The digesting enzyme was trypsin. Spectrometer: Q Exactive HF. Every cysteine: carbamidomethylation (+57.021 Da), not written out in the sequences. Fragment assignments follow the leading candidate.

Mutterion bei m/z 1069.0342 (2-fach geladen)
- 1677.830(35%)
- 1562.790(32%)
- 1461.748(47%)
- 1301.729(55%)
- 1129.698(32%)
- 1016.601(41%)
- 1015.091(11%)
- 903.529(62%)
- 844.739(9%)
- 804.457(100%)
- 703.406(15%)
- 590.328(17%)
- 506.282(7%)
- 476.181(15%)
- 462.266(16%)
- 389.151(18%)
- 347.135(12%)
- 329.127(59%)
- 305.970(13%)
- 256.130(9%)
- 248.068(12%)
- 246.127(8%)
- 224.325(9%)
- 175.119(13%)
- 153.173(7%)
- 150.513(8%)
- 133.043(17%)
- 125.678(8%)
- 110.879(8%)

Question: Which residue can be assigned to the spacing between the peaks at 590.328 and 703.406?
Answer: The distance between the peaks is 113.078, which fits the residue mass of leucine or isoleucine (L/I), 113.084.

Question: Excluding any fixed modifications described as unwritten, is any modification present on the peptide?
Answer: No, none.

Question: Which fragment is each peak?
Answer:
- 175.119: y1 +R
- 462.266: y4 +SLS
- 590.328: y5 +Q
- 703.406: y6 +L
- 804.457: y7 +T
- 903.529: y8 +V
- 1016.601: y9 +L
- 1129.698: y10 +L
- 1301.729: y12 +GD
- 1461.748: y13 +C
- 1562.790: y14 +T
- 1677.830: y15 +D
- 347.135: b3 +VSC
- 329.127: b3-H2O
- 248.068: internal SC
- 476.181: internal SCLD
- 133.043: imm(C(cam))

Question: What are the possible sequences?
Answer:
#1 VSCLDTCGDLLVTLQSLSR (prob. 99%)

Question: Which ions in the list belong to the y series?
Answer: y1, y4, y5, y6, y7, y8, y9, y10, y12, y13, y14 and y15.

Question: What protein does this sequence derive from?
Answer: BOS complex subunit NOMO1 (NOMO1, Q15155), residues 509 to 527 (shared; other genes: 2).

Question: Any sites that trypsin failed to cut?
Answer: Zero missed sites.

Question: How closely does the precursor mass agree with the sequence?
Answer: -0.8 ppm, based on a calculated m/z of 1069.0350.